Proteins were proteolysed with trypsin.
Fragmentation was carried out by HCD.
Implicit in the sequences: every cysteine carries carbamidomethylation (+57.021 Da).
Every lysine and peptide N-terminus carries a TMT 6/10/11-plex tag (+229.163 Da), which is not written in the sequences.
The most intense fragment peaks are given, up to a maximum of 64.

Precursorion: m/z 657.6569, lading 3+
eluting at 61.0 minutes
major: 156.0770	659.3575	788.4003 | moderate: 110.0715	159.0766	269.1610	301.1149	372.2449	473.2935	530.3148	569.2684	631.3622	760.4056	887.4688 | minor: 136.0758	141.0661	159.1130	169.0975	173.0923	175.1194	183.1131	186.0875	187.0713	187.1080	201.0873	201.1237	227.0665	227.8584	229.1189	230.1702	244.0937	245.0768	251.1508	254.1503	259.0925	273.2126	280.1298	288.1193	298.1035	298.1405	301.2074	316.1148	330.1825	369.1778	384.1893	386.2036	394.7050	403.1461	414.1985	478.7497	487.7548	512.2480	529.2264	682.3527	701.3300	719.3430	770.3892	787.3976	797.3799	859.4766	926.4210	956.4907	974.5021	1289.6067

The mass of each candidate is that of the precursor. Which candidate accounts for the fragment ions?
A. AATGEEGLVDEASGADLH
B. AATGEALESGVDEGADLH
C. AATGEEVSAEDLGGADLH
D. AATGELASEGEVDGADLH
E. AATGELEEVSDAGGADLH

The answer is C. Count the b and y ions that match: 10 for A, 9 for B, 17 for C, 9 for D and 10 for E.

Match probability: 0.99
Peak annotations: 110.0715 [Imm-H], 141.0661 [int. TG-H2O], 156.0770 [y1], 159.0766 [int. TG], 159.1130 [int. VS-CO], 169.0975 [int. VS-H2O], 173.0923 [int. AT], 186.0875 [int. GGA], 187.0713 [int. GE], 187.1080 [int. VS], 201.0873 [int. AE], 201.1237 [int. EV-CO], 227.0665 [int. ED-H2O], 229.1189 [int. EV], 230.1702 [whole tag], 244.0937 [int. GAD], 245.0768 [int. ED], 251.1508 [y2-H2O], 259.0925 [int. EE], 269.1610 [y2], 273.2126 [a1], 288.1193 [int. TGE], 298.1035 [int. GEE-H2O], 301.1149 [int. GGAD], 301.2074 [b1], 316.1148 [int. GEE], 372.2449 [b2], 384.1893 [y3], 403.1461 [int. SAED], 473.2935 [b3], 512.2480 [y5], 530.3148 [b4], 569.2684 [y6], 631.3622 [a5], 659.3575 [b5], 682.3527 [y7], 760.4056 [a6], 770.3892 [b6-H2O], 788.4003 [b6], 797.3799 [y8], 859.4766 [a7], 887.4688 [b7], 926.4210 [y9], 956.4907 [b8-H2O], 974.5021 [b8], 1289.6067 [b11]